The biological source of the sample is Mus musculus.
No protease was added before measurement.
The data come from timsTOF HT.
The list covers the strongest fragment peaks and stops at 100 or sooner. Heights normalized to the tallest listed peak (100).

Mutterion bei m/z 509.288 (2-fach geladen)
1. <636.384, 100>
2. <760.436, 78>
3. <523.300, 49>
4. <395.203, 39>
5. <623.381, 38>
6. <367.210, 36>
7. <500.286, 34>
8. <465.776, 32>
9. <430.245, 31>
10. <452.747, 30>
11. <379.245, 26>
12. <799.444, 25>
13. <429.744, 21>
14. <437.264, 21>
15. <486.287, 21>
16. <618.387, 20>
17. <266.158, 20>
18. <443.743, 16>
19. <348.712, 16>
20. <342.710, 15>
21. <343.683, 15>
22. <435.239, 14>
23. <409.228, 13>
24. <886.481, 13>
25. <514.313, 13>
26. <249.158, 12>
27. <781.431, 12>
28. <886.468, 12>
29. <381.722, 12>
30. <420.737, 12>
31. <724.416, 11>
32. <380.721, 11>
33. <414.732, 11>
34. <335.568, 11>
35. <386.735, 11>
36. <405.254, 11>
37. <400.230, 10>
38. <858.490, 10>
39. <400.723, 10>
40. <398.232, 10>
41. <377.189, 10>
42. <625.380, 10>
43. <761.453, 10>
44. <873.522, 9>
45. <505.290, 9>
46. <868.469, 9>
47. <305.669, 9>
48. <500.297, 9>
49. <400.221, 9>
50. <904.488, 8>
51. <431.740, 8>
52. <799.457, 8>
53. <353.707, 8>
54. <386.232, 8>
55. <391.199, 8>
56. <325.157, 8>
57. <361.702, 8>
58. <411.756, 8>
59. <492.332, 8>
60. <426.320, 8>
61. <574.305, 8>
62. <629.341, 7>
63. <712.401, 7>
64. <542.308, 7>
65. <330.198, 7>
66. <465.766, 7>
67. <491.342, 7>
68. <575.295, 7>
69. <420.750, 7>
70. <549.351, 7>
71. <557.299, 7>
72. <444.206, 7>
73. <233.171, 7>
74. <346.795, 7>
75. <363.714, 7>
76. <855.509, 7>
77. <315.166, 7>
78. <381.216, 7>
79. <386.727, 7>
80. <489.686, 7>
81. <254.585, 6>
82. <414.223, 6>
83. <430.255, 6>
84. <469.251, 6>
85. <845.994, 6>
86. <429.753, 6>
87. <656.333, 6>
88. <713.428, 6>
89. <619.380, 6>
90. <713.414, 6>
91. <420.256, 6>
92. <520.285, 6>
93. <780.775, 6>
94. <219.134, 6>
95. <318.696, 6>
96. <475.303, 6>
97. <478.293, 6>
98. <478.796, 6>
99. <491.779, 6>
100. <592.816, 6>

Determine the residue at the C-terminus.
Leucine or isoleucine, L/I.

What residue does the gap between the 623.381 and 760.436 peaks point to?
A difference of 137.055 is observed; it matches histidine (H), residue mass 137.059.

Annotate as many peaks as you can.
ion	m/z
y2 +SL	219.134
y5 +KLY	623.381
y6 +H	760.436
y6^2+	380.721
y7 +L	873.522
y7^2+	437.264
y8^2+ +G	465.776
b4	395.203
b5 +K	523.300
b6 +L	636.384
b6^2+	318.696
b7 +Y	799.444
b7^2+	400.230
b8 +S	886.481
b8^2+	443.743
y7-H2O	855.509
b5-H2O	505.290
b7-H2O	781.431
b8-H2O	868.469
a4	367.210
a8	858.490
prec-H2O^2+	500.286
LHK internal	379.245
LHKL internal	492.332
HKLY internal	542.308

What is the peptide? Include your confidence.
SGLHKLYSL
Confidence: near certain, 99%